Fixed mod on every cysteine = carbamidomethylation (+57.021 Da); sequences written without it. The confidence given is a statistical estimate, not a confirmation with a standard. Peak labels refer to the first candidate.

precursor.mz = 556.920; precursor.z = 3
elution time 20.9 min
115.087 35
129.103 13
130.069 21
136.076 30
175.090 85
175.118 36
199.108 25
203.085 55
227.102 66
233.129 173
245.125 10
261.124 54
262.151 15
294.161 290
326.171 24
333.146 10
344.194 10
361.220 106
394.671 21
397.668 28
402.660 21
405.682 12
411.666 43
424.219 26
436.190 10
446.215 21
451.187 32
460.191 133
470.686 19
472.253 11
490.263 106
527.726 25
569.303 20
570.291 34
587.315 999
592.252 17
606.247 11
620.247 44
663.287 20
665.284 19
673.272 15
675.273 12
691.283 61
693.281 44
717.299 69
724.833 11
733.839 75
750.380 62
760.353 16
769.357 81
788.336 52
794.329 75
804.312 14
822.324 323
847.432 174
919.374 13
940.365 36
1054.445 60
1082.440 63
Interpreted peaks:
175.118 y1 +R
262.151 y2 +S
361.220 y3 +V
490.263 y4 +E
587.315 y5 +P
294.161 y5++
750.380 y6 +Y
847.432 y7 +P
424.219 y7++
733.839 y12++
769.357 y13++ +A
203.085 b2 +MA
446.215 b4 +SR
606.247 b5 +C
693.281 b6 +S
822.324 b7 +E
411.666 b7++
919.374 b8 +P
460.191 b8++
1082.440 b9 +Y
245.125 y2-NH3
344.194 y3-NH3
472.253 y4-H2O
569.303 y5-H2O
570.291 y5-NH3
724.833 y12-H2O++
760.353 y13-H2O++
675.273 b6-H2O
804.312 b7-H2O
402.660 b7-H2O++
451.187 b8-H2O++
175.090 a2
665.284 a6
794.329 a7
1054.445 a9
199.108 int EP-CO
227.102 int EP
233.129 int PY-CO
261.124 int PY
326.171 int PEV
136.076 Imm-Y
Candidate sequences:
- MASRCSEPYPEVSR (confidence 0.99)
Molecular formula: C68H109N21O24S2
Calculated monoisotopic mass: 1667.7396 Da
Intensity explained: 87%
Bonds covered: 12 of 13
Stretches of unproven order: S3-R4

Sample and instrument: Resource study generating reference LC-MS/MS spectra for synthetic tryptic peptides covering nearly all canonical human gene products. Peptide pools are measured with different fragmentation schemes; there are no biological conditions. MS/MS fragmentation: HCD. Sample: chemically synthesised peptides.